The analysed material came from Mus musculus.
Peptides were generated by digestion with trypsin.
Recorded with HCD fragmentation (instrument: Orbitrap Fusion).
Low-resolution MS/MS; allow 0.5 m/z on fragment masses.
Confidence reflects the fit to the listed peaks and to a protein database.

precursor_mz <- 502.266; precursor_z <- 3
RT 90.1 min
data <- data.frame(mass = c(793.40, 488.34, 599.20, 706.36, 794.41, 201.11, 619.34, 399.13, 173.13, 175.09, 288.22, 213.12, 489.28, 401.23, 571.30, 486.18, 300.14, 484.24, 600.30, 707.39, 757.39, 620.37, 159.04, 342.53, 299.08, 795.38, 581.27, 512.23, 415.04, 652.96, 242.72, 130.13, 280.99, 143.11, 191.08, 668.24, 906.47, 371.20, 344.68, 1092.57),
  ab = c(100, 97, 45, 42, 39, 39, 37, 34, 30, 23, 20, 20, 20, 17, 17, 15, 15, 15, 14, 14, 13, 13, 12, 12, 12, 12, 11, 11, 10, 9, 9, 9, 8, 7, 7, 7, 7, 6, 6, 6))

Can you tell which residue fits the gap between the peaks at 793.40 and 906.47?
Difference 113.07, in line with leucine or isoleucine (L/I) (residue mass 113.08).

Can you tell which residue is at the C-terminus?
Residue: arginine (R).

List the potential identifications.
{"ISPDWISSMSIIR": 0.99}

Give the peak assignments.
175.09 is y1, 288.22 is y2, 401.23 is y3, 488.34 is y4, 619.34 is y5, 706.36 is y6, 793.40 is y7, 906.47 is y8, 1092.57 is y9, 652.96 is y11++, 201.11 is b2, 599.20 is b5, 300.14 is b5++, 344.68 is y6-H2O++, 581.27 is b5-H2O, 173.13 is a2, 571.30 is a5, 159.04 is W immonium, 489.28 is y4 isotope, 600.30 is b5 isotope, 620.37 is y5 isotope, 707.39 is y6 isotope, 794.41 is y7 isotope